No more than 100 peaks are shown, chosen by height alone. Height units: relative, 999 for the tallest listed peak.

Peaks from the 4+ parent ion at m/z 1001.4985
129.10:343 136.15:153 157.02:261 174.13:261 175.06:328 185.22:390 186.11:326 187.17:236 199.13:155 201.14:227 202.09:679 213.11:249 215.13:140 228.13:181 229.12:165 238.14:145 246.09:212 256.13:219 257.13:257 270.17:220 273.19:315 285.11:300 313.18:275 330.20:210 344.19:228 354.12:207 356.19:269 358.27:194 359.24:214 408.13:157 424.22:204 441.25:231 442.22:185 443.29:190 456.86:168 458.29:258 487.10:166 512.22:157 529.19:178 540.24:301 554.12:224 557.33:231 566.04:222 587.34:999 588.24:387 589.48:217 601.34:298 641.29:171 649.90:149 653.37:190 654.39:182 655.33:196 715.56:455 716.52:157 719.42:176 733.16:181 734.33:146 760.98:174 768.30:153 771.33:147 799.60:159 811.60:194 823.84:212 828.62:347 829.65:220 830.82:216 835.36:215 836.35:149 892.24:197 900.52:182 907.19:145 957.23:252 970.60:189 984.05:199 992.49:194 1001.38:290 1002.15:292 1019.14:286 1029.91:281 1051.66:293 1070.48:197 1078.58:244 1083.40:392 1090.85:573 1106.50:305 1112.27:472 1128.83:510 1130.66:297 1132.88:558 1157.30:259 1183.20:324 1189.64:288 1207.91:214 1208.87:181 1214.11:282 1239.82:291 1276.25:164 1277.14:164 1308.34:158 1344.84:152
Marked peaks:
y1 +R 175.06
y3 +LA 359.24
y5 +PM 587.34
y6 +K 715.56
y6^2+ 358.27
y7 +I 828.62
y10 +GNM 1130.66
y10^2+ 566.04
y11^2+ +A 601.34
y20^2+ 1019.14
y22^2+ +GA 1083.40
y23^2+ +V 1132.88
y25^2+ +TI 1239.82
y26^2+ +H 1308.34
y32^3+ 1112.27
b2 +NS 202.09
b3 +A 273.19
b4 +G 330.20
b5 +Q 458.29
b6 +V 557.33
b19^2+ 984.05
b3-NH3 256.13
b4-NH3 313.18
b5-NH3 441.25
b6-NH3 540.24
b7-NH3 653.37
b9-H2O 900.52
a2 174.13
y15^2+ or y7-NH3 811.60
y5 M+1 588.24
y6 M+1 716.52
y7 M+1 829.65
Candidate: NSAGQVITFIDELHTIVGAGATGESAM(ox)DAGNMIKPMLAR
Certainty: 98%
Formula: C170H280N48O57S3
Precursor mass error: -0.0 ppm
Protein's organism: Mycolicibacterium smegmatis
Order not fixed by the main ion series: N1-S2, T8-L13, T15-I16, G18-A19, G20-D28, G30-M32, P35-M36, L37-A38

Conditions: Origin (species): Mycolicibacterium smegmatis. Cleavage enzyme: trypsin. For these measurements the instrument was Orbitrap Fusion. Low-resolution MS/MS; allow 0.5 m/z on fragment masses.